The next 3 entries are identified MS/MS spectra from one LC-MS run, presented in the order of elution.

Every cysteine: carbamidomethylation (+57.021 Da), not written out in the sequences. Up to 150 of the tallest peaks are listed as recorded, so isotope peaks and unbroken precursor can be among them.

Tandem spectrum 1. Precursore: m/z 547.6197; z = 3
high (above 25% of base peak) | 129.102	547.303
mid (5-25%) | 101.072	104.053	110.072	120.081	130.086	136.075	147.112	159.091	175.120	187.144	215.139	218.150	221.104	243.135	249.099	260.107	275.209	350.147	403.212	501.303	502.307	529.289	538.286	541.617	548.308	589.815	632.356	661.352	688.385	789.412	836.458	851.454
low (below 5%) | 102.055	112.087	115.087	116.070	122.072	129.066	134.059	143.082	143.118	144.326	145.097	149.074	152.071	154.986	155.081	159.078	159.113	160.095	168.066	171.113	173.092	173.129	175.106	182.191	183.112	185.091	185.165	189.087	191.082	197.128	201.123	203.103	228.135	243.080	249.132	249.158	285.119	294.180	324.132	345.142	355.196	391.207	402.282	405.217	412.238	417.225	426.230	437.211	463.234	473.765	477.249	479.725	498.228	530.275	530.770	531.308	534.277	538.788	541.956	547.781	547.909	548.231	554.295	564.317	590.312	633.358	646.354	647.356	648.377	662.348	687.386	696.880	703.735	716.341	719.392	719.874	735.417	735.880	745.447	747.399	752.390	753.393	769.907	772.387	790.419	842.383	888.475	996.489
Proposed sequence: (pyro)-QHTLASSSTLTKPMR
Confidence: near certain, 99%
Lower-ranked matches: none
Error: +1.3 ppm | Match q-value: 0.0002 | Neutral mass: 1639.837 Da
Assigned peaks:
imm Q	101.072
imm M	104.053
imm H	110.072
imm R-NH3	112.087
y1	175.120
a2	221.104
b2	249.099
b3	350.147
y3	403.212
b4	463.234
y4	531.308
precursor-H2O 3+	541.617
precursor-H2O 3+ isotope	541.956
y10 2+	554.295
y11 2+	589.815
y11 2+ isotope	590.312
y5	632.356
y5 isotope	633.358
y12 2+	646.354
y13 2+	696.880
y6	745.447

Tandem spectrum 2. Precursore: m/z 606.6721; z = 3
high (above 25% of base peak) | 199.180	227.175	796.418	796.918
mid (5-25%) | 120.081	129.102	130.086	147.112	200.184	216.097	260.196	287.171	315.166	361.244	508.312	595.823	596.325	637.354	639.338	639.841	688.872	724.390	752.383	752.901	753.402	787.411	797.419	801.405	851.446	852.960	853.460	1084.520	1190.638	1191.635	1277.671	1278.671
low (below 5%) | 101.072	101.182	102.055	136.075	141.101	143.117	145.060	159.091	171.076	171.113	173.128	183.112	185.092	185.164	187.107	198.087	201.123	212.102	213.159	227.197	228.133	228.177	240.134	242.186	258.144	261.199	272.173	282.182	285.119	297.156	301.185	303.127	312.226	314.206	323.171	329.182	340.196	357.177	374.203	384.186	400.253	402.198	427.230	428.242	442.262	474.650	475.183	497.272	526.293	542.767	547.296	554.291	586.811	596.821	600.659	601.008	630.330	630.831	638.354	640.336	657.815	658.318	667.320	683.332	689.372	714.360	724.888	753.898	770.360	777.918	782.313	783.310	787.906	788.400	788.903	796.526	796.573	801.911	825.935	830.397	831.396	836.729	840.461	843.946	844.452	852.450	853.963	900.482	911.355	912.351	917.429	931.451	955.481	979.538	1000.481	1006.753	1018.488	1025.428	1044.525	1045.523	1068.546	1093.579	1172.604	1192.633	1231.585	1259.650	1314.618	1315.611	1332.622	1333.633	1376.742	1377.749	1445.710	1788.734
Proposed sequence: ILSGAVSPNKVDEFTIK
Confidence: near certain, 99%
Lower-ranked matches: none
Error: +0.6 ppm | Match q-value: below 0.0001 | Neutral mass: 1816.994 Da
Assigned peaks:
imm E	102.055
imm F	120.081
y1-H2O	129.102
y1-NH3	130.086
internal-AV-CO	143.117
internal-SG	145.060
y1	147.112
internal-AV	171.113
internal-LS-CO	173.128
internal-LS-H2O	183.112
internal-SP	185.092
internal-VS	187.107
internal-SGA-H2O	198.087
a2	199.180
a2 isotope	200.184
internal-LS	201.123
internal-PN	212.102
internal-SGA	216.097
b2	227.175
internal-GAV	228.133
b2 isotope	228.177
internal-LSG-H2O	240.134
y2-H2O	242.186
internal-LSG	258.144
y2	260.196
y2 isotope	261.199
b3	314.206
internal-SGAV	315.166
internal-LSGA	329.182
internal-PNK	340.196
y3	361.244
internal-SPNK	427.230
b5	442.262
y4	508.312
y9 2+	547.296
internal-PNKVD	554.291
y10 2+	595.823
y10 2+ isotope	596.325
y10 2+ 2nd isotope	596.821
y11-H2O 2+	630.330
y11-NH3 2+	630.831
y5	637.354
y5 isotope	638.354
y11 2+	639.338
y11 2+ isotope	639.841
internal-PNKVDE	683.332
y12 2+	688.872
y12 2+ isotope	689.372
y13 2+	724.390
y13 2+ isotope	724.888
y6	752.383
y14 2+	752.901
y14 2+ isotope	753.402
y14 2+ 2nd isotope	753.898
y15-H2O 2+	787.411
y15-H2O 2+ isotope	787.906
y15 2+	796.418
y15 2+ isotope	796.918
y15 2+ 2nd isotope	797.419
y7	851.446
y7 isotope	852.450
y16 2+	852.960
y16 2+ isotope	853.460
y16 2+ 2nd isotope	853.963
y8	979.538
y9	1093.579
y10	1190.638
y10 isotope	1191.635
y10 2nd isotope	1192.633
y11-H2O	1259.650
y11	1277.671
y11 isotope	1278.671
y12	1376.742
y12 isotope	1377.749

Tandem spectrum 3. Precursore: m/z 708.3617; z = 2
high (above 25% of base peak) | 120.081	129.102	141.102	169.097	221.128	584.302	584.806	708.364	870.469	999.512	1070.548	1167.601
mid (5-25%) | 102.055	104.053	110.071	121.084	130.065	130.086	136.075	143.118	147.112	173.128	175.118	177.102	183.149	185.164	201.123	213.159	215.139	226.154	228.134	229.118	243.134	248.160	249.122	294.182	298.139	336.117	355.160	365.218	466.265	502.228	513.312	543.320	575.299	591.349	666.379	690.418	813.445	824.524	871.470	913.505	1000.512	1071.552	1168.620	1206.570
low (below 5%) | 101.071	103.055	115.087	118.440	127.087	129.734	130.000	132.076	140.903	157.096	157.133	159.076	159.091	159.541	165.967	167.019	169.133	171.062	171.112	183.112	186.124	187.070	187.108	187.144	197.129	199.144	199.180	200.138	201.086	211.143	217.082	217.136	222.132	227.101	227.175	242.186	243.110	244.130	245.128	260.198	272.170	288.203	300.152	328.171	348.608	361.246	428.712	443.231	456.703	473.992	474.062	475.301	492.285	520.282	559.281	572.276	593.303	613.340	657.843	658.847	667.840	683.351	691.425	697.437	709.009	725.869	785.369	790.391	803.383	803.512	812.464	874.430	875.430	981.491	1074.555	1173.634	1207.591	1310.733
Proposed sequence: TFPAEGFSLTAFK
Confidence: near certain, 99%
Lower-ranked matches: none
Error: -3.1 ppm | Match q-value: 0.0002 | Neutral mass: 1414.709 Da
Assigned peaks:
imm E	102.055
imm F	120.081
imm F isotope	121.084
y1-H2O	129.102
y1-NH3	130.086
internal-PA-CO	141.102
y1	147.112
internal-EG-CO	159.076
internal-PA	169.097
internal-SL-CO	173.128
internal-SL-H2O	183.112
internal-EG	187.070
internal-LT-CO	187.144
internal-LT-H2O	197.129
internal-AE	201.086
internal-SL	201.123
internal-LT	215.139
a2	221.128
a2 isotope	222.132
internal-FP	245.128
b2	249.122
y2	294.182
internal-PAE	298.139
internal-PAEG	355.160
y3	365.218
y4	466.265
internal-PAEGF	502.228
y11-H2O 2+	575.299
y11 2+	584.302
y11 2+ isotope	584.806
y12 2+	657.843
y6	666.379
precursor 2+	708.364
y7	813.445
y8	870.469
y8 isotope	871.470
y9	999.512
y9 isotope	1000.512
y10	1070.548
y10 isotope	1071.552
y11	1167.601

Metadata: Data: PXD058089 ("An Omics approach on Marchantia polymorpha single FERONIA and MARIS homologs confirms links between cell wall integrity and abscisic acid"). The sample is from Marchantia polymorpha. Recorded for this sample: run type: fraction series; material: thallus with rhizoids; pooled conditions: Tak-1, Tak-2, Mpfer-1, Mpmri-1; extract: strong cation exchange fractionation; fraction: SCX fraction 8. The enzyme used for digestion was trypsin. Fragmentation was carried out by HCD, with Q Exactive Plus as the instrument.